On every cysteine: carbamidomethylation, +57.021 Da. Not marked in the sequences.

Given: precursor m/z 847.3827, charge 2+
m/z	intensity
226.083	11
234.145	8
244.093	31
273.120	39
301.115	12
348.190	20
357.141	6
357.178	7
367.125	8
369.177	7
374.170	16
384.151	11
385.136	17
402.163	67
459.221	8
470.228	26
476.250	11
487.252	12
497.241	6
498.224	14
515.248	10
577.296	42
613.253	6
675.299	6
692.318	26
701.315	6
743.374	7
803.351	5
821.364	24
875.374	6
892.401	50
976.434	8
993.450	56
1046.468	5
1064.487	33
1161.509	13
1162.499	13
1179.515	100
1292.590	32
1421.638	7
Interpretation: TGNEIDATAEDTQNSK
Estimated probability: 0.99
Theoretical neutral mass: 1692.7439 Da
Error: +4.1 ppm
Matched intensity: 93%
Backbone bonds with an ion: 12 of 15
Protein: Inter-alpha-trypsin inhibitor heavy chain H4-like isoform X1 (LOC113522488, A0A6J3CFW0)
Residues: 223-238
Species: Galleria mellonella
Labelled peaks: y11 (1179.515); b4 (402.163); y9 (993.450); y8 (892.401); y5 (577.296); b3 (273.120); y10 (1064.487); y12 (1292.590); int(NE) (244.093); y6 (692.318); y7 (821.364); y3 (348.190); b4-NH3 (385.136); a4 (374.170); b5-NH3 (498.224); y11-NH3 (1162.499); y11-H2O (1161.509); a5 (487.252); int(GNE) (301.115); b4-H2O (384.151); y4 (476.250); int(NE-H2O) (226.083); b5 (515.248); y9-NH3 (976.434); y4-NH3 (459.221); y2 (234.145); y13 (1421.638); int(NEI) (357.178); y8-NH3 (875.374); b7 (701.315); b6-NH3 (613.253); y6-NH3 (675.299); b5-H2O (497.241); y10-H2O (1046.468); y7-H2O (803.351)

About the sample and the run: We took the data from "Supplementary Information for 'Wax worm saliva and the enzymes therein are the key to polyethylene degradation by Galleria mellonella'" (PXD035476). The specimen is from Galleria mellonella. Saliva diluted in Tris-Cl/NaCl/DTT/glycerol buffer; tryptic peptides separated on Easy-nLC 1000 with PepMap C18 (15 cm), 60 min gradient; Q Exactive HF, data-dependent top-15 HCD, positive mode; Sequest/Proteome Discoverer search. Digest: trypsin. Recorded on Q Exactive HF.